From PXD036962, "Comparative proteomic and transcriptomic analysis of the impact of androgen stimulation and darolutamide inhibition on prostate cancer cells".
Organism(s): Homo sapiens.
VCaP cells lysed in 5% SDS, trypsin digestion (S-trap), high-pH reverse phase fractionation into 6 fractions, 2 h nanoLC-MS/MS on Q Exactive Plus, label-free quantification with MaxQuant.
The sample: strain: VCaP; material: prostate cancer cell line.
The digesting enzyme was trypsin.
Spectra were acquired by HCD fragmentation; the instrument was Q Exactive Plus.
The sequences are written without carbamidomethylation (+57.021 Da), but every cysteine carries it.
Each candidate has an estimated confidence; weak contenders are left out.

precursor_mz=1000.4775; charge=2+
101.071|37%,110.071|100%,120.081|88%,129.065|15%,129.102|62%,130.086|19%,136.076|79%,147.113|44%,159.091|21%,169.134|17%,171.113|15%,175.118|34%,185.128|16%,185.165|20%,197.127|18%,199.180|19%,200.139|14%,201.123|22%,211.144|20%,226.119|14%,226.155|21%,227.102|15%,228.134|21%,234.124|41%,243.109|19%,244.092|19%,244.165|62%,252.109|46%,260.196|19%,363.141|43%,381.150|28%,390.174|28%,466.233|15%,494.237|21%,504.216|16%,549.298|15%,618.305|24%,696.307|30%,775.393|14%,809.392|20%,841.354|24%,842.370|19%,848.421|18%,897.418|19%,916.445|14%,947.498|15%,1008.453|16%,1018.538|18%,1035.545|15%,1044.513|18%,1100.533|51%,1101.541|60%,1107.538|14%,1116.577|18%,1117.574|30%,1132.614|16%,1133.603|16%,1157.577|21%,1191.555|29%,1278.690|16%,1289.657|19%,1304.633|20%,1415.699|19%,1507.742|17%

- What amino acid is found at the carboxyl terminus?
  Lysine (K).

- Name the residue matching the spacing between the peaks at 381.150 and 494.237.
  The gap comes to 113.087. The residue that fits is leucine or isoleucine (L/I), residue mass 113.084.

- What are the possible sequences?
  HNEIMAIFFTSGTSGYPK
Probability correct: 90%

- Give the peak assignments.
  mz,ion
110.071,imm H
120.081,imm F
129.102,y1-H2O
130.086,y1-NH3
136.076,imm Y
147.113,y1
226.155,y2-H2O
244.165,y2
252.109,b2
363.141,b3-H2O
381.150,b3
494.237,b4
696.307,b6
809.392,b7
897.418,y9
1044.513,y10
1191.555,y11
1304.633,y12

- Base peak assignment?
  The peak at m/z 110.071 is the ion imm H, which here means the immonium ion of histidine.

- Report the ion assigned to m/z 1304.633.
  m/z 1304.633: y12, the last 12 residues (IFFTSGTSGYPK), charge 1+.